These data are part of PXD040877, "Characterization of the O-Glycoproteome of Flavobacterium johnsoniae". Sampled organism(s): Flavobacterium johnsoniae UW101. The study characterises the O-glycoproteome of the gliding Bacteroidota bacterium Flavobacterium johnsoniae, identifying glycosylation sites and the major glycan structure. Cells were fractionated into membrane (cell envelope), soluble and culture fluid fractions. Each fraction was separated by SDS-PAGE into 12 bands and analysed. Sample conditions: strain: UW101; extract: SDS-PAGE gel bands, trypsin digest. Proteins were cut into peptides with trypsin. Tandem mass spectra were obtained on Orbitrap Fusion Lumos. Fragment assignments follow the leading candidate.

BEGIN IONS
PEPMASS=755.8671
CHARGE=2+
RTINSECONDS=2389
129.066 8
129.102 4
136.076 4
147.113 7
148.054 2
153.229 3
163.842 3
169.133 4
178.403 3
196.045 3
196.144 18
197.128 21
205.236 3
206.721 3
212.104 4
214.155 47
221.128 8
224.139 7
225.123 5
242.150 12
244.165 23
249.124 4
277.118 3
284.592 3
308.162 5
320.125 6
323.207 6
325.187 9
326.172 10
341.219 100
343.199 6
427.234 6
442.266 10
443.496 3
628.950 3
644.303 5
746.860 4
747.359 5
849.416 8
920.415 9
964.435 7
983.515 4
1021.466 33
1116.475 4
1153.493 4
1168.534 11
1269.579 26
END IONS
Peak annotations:
y1+ 147.113
y2+ 244.165
y3+ 341.219
y4+ 442.266
y7+ 849.416
y8+ 964.435
y9+ 1021.466
y10+ 1168.534
y11+ 1269.579
b2+ 242.150
b3+ 343.199
y1-H2O+ 129.102
y3-H2O+ 323.207
b2-H2O+ 224.139
b2-NH3+ 225.123
b3-H2O+ 325.187
b3-NH3+ 326.172
b6-H2O+ 644.303
b8-H2O+ 920.415
b10-NH3+ 1153.493
a2+ 214.155
p-H2O++ 746.860
p-NH3++ 747.359
internal TF-CO 221.128
internal TF 249.124
internal FE 277.118
internal FGD 320.125
Putative peptide: QITFGDFEMTPPK
Confidence in the match: 99%
Mods: none
Formula: C69H103N15O21S
Precursor error: +1.5 ppm
Protein: Lipid/polyisoprenoid-binding YceI-like domain-containing protein (Fjoh_1781, A5FJ05)
Protein's organism: Flavobacterium johnsoniae
Measured neutral mass: 1509.720 Da
Order taken from the database: Q1-I2, F7-M9